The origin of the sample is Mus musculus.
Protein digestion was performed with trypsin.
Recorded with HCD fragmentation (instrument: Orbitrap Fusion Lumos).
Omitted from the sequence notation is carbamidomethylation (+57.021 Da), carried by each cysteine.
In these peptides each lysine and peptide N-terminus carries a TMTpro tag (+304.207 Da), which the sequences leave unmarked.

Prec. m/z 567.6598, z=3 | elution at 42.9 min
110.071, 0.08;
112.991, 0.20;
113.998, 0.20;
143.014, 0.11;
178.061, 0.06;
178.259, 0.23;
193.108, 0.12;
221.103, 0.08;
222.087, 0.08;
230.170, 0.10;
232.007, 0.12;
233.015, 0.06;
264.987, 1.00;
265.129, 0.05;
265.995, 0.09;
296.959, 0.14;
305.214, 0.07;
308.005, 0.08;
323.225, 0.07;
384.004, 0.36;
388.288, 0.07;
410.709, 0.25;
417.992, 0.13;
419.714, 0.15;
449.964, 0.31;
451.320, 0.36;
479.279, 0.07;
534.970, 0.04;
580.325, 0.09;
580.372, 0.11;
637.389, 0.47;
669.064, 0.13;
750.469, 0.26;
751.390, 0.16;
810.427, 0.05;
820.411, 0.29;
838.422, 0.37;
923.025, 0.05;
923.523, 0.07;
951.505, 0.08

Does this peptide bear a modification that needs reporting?
Negative.

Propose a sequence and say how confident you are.
SSTGNSILGEK
P(correct): 99%
Not ruled out: none close

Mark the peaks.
{"305.214": "cleaved tag", "451.320": "y1", "479.279": "b2", "580.325": "b3", "637.389": "y3", "750.469": "y4", "751.390": "b5", "810.427": "a6", "820.411": "b6-H2O", "838.422": "b6", "951.505": "b7"}

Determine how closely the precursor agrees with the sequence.
Compared with the calculated m/z (567.6607), the error amounts to -1.5 ppm.

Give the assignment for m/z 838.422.
The peak at m/z 838.422 is the ion b6, which here means the first 6 residues (SSTGNS), charge 1+.